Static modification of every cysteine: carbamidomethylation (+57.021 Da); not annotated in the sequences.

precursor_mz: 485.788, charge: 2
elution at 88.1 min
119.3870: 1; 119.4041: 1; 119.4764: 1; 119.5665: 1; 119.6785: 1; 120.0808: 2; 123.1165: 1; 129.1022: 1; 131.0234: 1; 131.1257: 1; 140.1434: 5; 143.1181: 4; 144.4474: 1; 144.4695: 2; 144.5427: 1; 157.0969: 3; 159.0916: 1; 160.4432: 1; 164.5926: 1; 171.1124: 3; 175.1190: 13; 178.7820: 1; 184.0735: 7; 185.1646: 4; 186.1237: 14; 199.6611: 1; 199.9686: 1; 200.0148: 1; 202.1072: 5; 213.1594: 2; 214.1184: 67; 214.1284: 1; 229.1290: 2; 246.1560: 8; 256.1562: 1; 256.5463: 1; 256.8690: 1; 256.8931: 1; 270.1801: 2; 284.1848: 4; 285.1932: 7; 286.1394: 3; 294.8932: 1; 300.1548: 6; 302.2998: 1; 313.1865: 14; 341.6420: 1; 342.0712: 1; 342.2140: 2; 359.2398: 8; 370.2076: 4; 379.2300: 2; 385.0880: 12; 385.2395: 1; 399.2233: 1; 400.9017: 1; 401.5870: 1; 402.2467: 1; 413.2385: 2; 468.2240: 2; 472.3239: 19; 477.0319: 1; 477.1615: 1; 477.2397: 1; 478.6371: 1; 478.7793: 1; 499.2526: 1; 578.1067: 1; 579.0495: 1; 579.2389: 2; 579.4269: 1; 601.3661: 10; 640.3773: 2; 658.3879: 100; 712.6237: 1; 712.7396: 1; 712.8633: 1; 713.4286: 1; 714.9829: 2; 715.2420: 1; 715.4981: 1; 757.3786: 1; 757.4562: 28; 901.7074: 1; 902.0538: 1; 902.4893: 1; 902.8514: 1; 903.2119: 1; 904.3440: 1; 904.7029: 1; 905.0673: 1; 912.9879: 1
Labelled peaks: [(175.1190, "y1 +R"), (246.1560, "y2 +A"), (359.2398, "y3 +I"), (472.3239, "y4 +I"), (601.3661, "y5 +E"), (658.3879, "y6 +G"), (757.4562, "y7 +V"), (379.2300, "y7++"), (214.1184, "b2 +[Carbamyl]-GL"), (313.1865, "b3 +V"), (370.2076, "b4 +G"), (499.2526, "b5 +E"), (229.1290, "y2-NH3"), (342.2140, "y3-NH3"), (640.3773, "y6-H2O"), (186.1237, "a2"), (285.1932, "a3"), (129.1022, "internal-VG-CO"), (157.0969, "internal-VG"), (185.1646, "internal-LV-CO"), (213.1594, "internal-LV"), (270.1801, "internal-LVG"), (286.1394, "internal-VGE"), (300.1548, "internal-GEI"), (399.2233, "internal-LVGE"), (413.2385, "internal-GEII")]
Best match: [Carbamyl]-GLVGEIIAR, good
Monoisotopic mass: 969.5607 Da | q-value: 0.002 | Protein match: Nucleoside diphosphate kinase (A0A0F7SRV1) | Precursor neutral mass: 969.561 Da

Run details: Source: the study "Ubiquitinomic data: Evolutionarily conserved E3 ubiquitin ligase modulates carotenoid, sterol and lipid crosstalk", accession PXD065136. Sampled organism(s): Phaffia rhodozyma. Sample conditions: strain: CBS 6938; genotype: wild type; material: cells; time: 12 h culture; extract: K-ε-GG ubiquitin remnant peptide enrichment. enzyme=trypsin. Fragmentation: HCD; instrument: Q Exactive HF-X.